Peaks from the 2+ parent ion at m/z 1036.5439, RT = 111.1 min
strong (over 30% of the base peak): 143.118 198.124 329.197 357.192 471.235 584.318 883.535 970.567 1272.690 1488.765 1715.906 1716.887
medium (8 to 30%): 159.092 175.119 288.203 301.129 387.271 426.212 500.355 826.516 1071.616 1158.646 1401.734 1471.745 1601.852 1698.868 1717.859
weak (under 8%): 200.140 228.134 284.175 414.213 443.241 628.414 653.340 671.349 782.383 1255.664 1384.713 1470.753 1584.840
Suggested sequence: [Carbamidomethyl]-IWNLSENSTSGPTQLVLR
Assignment confidence: possible
Annotated peaks: {"a1": 143.118, "Imm-W": 159.092, "y1": 175.119, "NL-28 internal": 200.140, "NL internal": 228.134, "y2": 288.203, "WN internal": 301.129, "a2": 329.197, "b2": 357.192, "y3": 387.271, "WNL internal": 414.213, "a3": 443.241, "b3": 471.235, "y4": 500.355, "b4": 584.318, "y5": 628.414, "b5-18": 653.340, "b5": 671.349, "b6-18": 782.383, "y7": 826.516, "y8": 883.535, "y9": 970.567, "y10": 1071.616, "y11": 1158.646, "y12-17": 1255.664, "y12": 1272.690, "y13-17": 1384.713, "y13": 1401.734, "y14-18": 1470.753, "y14-17": 1471.745, "y14": 1488.765, "y15": 1601.852, "y16-17": 1698.868}

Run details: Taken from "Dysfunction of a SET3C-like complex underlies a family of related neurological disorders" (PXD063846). Species: Mus musculus. Sample details: strain: Flp-In T-REx 293; material: cells; genotype: TBLR1 knockout; treatment: bait: wild-type TBLR1-mCherry. The proteins had been digested by trypsin. Peptide fragmentation: HCD.